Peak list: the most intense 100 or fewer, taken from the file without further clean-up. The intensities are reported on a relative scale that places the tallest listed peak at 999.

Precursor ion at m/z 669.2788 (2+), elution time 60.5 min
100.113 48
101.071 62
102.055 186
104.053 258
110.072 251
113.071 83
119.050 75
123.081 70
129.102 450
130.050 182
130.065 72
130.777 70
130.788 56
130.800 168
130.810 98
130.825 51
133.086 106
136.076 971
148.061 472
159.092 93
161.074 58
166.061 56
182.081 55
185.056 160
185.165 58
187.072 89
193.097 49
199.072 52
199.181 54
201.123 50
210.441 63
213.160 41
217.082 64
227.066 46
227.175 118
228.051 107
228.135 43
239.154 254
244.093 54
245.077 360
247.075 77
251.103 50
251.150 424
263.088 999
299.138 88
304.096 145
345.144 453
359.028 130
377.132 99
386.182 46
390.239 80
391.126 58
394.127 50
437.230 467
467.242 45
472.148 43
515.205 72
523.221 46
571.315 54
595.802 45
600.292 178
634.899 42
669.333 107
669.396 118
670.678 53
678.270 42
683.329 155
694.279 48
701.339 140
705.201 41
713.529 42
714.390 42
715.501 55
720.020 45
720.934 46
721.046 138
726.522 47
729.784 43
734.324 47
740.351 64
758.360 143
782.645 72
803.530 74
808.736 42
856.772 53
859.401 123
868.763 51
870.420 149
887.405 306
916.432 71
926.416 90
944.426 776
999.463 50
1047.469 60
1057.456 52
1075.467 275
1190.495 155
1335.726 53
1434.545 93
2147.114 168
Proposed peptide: LHWYTGEGMDE (very strong, 99%)
Modified residues: none
Calculated monoisotopic mass: 1336.5394 Da
Precursor error: +2.7 ppm
Backbone bonds with an ion: 9 of 10
Order not shown by the fragments: L1-H2
Peak labels:
102.055: immonium E
104.053: immonium M
110.072: immonium H
130.050: y1-H2O+
136.076: immonium Y
148.061: y1+
159.092: immonium W
187.072: GE internal
244.093: GEG internal
245.077: y2-H2O+
247.075: MD internal
251.150: b2+
263.088: y2+
304.096: GMD internal
394.127: y3+
437.230: b3+
600.292: b4+
683.329: b5-H2O+
701.339: b5+
740.351: b6-H2O+
758.360: b6+
887.405: b7+
916.432: a8+
926.416: b8-H2O+
944.426: b8+
1047.469: a9+
1057.456: b9-H2O+
1075.467: b9+
1190.495: b10+

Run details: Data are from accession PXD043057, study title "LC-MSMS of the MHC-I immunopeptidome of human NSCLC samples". The sample analysed here came from Homo sapiens. Conditions of this sample: material: lung tumor tissue; clinical group: non-small cell lung carcinoma; extract: MHC class I immunoprecipitation (W6/32), eluted peptides. Digestion protocol: none (no protease). Spectra were acquired on orbitrap.